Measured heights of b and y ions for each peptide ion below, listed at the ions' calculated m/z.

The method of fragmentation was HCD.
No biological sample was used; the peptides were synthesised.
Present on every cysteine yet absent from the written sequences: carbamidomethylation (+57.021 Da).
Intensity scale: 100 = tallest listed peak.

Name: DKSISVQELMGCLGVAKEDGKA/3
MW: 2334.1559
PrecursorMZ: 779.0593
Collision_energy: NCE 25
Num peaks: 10
244.13 40 b2+
275.17 20 y3+
718.37 20 y7+
853.42 20 y16++
874.46 20 y9+
902.95 20 y17++
946.47 60 y18++
1003.01 40 y19++
1031.00 20 b19++
1046.52 100 y20++

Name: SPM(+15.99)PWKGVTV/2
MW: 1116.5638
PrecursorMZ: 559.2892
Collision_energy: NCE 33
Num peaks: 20
118.09 22 y1+
185.09 23 b2+
219.13 61 y2+
332.13 13 b3+
393.73 9 y7++
400.69 3 b7++
429.18 2 b4+
450.23 3 b8++
467.25 11 y8++
500.75 3 b9++
503.32 30 y5+
515.77 24 y9++
615.26 4 b5+
689.40 9 y6+
743.35 5 b6+
786.45 100 y7+
800.38 12 b7+
899.44 25 b8+
933.49 14 y8+
1000.49 5 b9+

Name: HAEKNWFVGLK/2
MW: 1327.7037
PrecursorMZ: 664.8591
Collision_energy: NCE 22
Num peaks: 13
147.11 27 y1+
209.10 100 b2+
317.22 45 y3+
338.15 18 b3+
563.36 9 y5+
591.81 45 b10++
596.33 73 y10++
863.48 36 y7+
991.57 36 y8+
1012.50 27 b8+
1120.61 100 y9+
1182.61 9 b10+
1191.65 36 y10+

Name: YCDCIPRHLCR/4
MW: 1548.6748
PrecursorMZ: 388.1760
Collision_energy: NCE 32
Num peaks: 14
175.12 12 y1+
280.15 2 y6+++
293.15 2 y4++
324.10 4 b2+
335.15 6 y2+
371.20 5 y5++
419.73 100 y6++
439.13 3 b3+
448.23 7 y3+
462.88 2 y10+++
476.27 19 y7++
556.28 36 y8++
585.29 10 y4+
613.80 23 y9++

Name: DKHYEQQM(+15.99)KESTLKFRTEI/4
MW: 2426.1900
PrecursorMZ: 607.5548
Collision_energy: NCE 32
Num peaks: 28
132.10 31 y1+
244.13 36 b2+
337.15 4 b5++
381.19 15 b3+
397.23 27 y6++
401.18 5 b6++
453.77 7 y7++
465.21 9 b7++
474.21 4 b11+++
500.27 5 y12+++
518.29 13 y4+
544.25 13 b4+
547.81 15 y9++
585.64 9 y14+++
612.34 11 y10++
628.66 7 y15+++
665.36 100 y5+
667.30 5 b10++
676.38 27 y11++
683.01 27 y16+++
723.02 16 b17+++
728.70 75 y17+++
749.90 11 y12++
761.34 7 b12++
766.04 9 b18+++
793.46 45 y6+
801.35 7 b6+
906.54 7 y7+

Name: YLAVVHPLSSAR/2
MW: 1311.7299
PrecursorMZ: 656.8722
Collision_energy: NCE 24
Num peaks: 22
175.12 4 y1+
277.15 28 b2+
333.19 2 y3+
348.19 44 b3+
384.21 17 y7++
420.22 4 y4+
433.75 10 y8++
447.26 44 b4+
483.28 25 y9++
518.80 78 y10++
533.30 2 y5+
546.33 26 b5+
575.34 16 y11++
630.36 96 y6+
683.39 31 b6+
767.42 100 y7+
866.48 64 y8+
893.52 1 b8+
965.55 14 y9+
980.56 1 b9+
1036.59 28 y10+
1138.63 2 b11+

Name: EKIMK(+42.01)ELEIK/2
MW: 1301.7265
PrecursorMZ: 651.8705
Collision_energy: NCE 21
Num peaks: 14
147.11 42 y1+
258.14 25 b2+
260.20 66 y2+
371.23 36 b3+
389.24 14 y3+
522.28 9 b8++
578.82 14 b9++
587.35 29 y9++
631.37 13 y5+
801.47 10 y6+
932.51 68 y7+
1043.54 50 b8+
1045.60 100 y8+
1156.63 36 b9+

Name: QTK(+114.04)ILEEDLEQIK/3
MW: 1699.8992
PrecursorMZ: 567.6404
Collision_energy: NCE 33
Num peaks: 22
147.11 31 y1+
230.11 8 b2+
260.20 30 y2+
293.17 2 b4++
315.69 6 y5++
349.71 2 b5++
388.26 35 y3+
472.25 12 b3+
517.30 82 y4+
558.79 2 y9++
585.34 10 b4+
630.38 68 y5+
698.42 5 b5+
736.40 2 y11++
745.41 100 y6+
786.93 2 y12++
827.46 2 b6+
874.45 87 y7+
1003.49 53 y8+
1071.53 2 b8+
1116.58 16 y9+
1229.66 5 y10+

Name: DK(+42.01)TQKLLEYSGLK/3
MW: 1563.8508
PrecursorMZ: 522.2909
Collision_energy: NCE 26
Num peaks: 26
147.11 5 y1+
260.20 1 y2+
284.16 2 y5++
286.14 24 b2+
317.22 6 y3+
322.17 8 b5++
378.72 10 b6++
387.19 7 b3+
404.25 12 y4+
405.22 4 y7++
435.26 5 b7++
499.78 3 b8++
515.25 8 b4+
525.81 13 y9++
567.31 35 y5+
589.84 6 y10++
640.37 100 y11++
643.34 16 b5+
696.36 63 y6+
725.42 1 y12++
756.43 34 b6+
809.44 38 y7+
869.51 4 b7+
922.52 14 y8+
998.55 4 b8+
1050.62 9 y9+

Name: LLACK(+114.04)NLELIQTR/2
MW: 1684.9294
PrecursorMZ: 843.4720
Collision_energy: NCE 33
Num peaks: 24
175.12 14 y1+
227.18 38 b2+
276.17 20 y2+
298.21 12 b3+
404.23 59 y3+
458.24 4 b4+
517.31 44 y4+
614.85 9 y9++
630.39 54 y5+
694.87 23 y10++
700.38 6 b5+
730.39 25 y11++
759.44 73 y6+
786.93 11 y12++
814.42 5 b6+
872.52 52 y7+
927.51 6 b7+
986.56 100 y8+
1056.55 9 b8+
1169.63 3 b9+
1228.70 45 y9+
1388.73 27 y10+
1459.77 34 y11+
1572.85 3 y12+

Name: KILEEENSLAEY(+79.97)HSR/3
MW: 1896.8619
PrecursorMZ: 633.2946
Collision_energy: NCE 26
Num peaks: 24
175.12 14 y1+
242.19 7 b2+
262.15 5 y2+
386.14 7 y5++
399.21 5 y3+
421.66 48 y6++
472.24 14 b8++
478.21 7 y7++
564.30 4 b10++
642.24 13 y4+
643.26 7 y10++
707.79 13 y11++
742.40 6 b6+
771.28 30 y5+
772.31 25 y12++
828.85 100 y13++
842.32 63 y6+
856.44 5 b7+
885.39 34 y14++
943.47 34 b8+
1042.44 7 y8+
1056.56 15 b9+
1127.59 4 b10+
1156.48 5 y9+